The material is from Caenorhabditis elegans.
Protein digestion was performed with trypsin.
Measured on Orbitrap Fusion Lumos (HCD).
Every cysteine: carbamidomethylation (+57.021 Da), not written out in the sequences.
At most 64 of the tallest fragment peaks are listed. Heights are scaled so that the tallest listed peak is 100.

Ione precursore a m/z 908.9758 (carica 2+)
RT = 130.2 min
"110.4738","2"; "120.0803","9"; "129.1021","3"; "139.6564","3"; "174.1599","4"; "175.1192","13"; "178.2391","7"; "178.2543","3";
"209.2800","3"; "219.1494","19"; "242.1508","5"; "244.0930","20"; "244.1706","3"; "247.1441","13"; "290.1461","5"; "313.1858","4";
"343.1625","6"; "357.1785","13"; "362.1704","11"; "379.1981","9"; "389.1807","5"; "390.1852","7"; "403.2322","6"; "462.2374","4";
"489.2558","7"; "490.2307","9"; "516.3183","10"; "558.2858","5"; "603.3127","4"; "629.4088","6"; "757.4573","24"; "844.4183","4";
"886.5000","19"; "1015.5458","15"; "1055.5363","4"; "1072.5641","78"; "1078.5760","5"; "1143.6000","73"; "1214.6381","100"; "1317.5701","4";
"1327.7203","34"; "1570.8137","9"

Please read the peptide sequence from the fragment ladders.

The precursor's neutral mass is 1815.937 Da, given m/z 908.9758 and charge 2+.

y ladder (C-terminus first), start = water + proton (19.018):
y1 175.1192: +156.1014 = R
y2 290.1461: +115.0269 = D
y3 403.2322: +113.0861 = L/I
y4 516.3183: +113.0861 = L/I
y 757.4573: +241.1390 = a gap, perhaps L/I + Q
y 886.5000: +129.0427 = E
y 1015.5458: +129.0458 = E
y 1072.5641: +57.0183 = G
y 1143.6000: +71.0359 = A
y 1214.6381: +71.0381 = A
y 1327.7203: +113.0822 = L/I
y 1570.8137: +243.0934 = a gap, perhaps D + Q, or E + N, or G + W
Between the last y ion and the whole peptide (MH+): 246.13 = a gap, perhaps F + V

Beginning at a proton (1.007), read the b ions from the N-terminus:
b2 247.1441: +246.1368 = a gap, perhaps F + V
b3 362.1704: +115.0263 = D
b4 490.2307: +128.0603 = Q
b5 603.3127: +113.0820 = L/I

That gives [246.1368 Da]DQLAAGEE[241.1390 Da]LLDR; these steps do not settle the rest. Mass does not tell L from I, so L stands for either.

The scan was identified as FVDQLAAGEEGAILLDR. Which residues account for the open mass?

Gap 246.1368 -> FV (246.137)
Gap 241.1390 -> GAI (241.143)
Its calculated mass is 1815.937 Da, and the precursor gives 1815.937.

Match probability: 0.99
Fragment annotation: 1214.6381 [y12], 1072.5641 [y10], 1143.6000 [y11], 1327.7203 [y13], 757.4573 [y7], 244.0930 [int(DQ)], 886.5000 [y8], 219.1494 [a2], 1015.5458 [y9], 247.1441 [b2], 175.1192 [y1], 357.1785 [int(DQL)], 362.1704 [b3], 516.3183 [y4], 490.2307 [b4], 1570.8137 [y15], 120.0803 [imm(F)], 343.1625 [int(VDQ)], 403.2322 [y3], 242.1508 [int(QL)], 290.1461 [y2], 603.3127 [b5], 1055.5363 [y10-NH3], 313.1858 [int(QLA)], 462.2374 [a4]